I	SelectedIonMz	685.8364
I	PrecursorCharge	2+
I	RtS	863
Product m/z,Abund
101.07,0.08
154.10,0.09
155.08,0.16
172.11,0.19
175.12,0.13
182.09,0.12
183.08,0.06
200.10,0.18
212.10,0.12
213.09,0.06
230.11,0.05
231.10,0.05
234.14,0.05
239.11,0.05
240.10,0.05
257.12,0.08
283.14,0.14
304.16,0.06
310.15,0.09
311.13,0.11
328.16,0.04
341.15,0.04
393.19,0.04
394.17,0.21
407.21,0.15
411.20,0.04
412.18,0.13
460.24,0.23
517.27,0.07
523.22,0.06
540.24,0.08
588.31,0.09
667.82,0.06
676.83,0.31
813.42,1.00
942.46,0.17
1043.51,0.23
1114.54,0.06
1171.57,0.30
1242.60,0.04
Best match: QAGATEPQANVER (99%)
Theoretical neutral mass: 1369.6586 Da; Precursor mass error: -0.3 ppm; Matched intensity: 79%; Cleavages seen: 10 of 12
Annotated peaks:
175.12,y1
304.16,y2
517.27,y4
588.31,y5
813.42,y7
407.21,y7++
942.46,y8
1043.51,y9
1114.54,y10
1171.57,y11
1242.60,y12
200.10,b2
257.12,b3
328.16,b4
182.09,b2-H2O
183.08,b2-NH3
239.11,b3-H2O
240.10,b3-NH3
310.15,b4-H2O
311.13,b4-NH3
411.20,b5-H2O
412.18,b5-NH3
540.24,b6-H2O
101.07,a1
172.11,a2
676.83,precursor-H2O++
212.10,int(GAT-H2O)
213.09,int(TE-H2O)
230.11,int(GAT)
231.10,int(TE)

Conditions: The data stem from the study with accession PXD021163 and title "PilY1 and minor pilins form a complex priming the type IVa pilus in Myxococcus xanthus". The analysed material came from Myxococcus xanthus DK 1622. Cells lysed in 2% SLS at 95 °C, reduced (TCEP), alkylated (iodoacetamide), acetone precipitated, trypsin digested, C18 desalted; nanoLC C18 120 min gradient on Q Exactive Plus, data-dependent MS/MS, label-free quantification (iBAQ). The sample: strain: DK1622 derivative. The digesting enzyme was trypsin.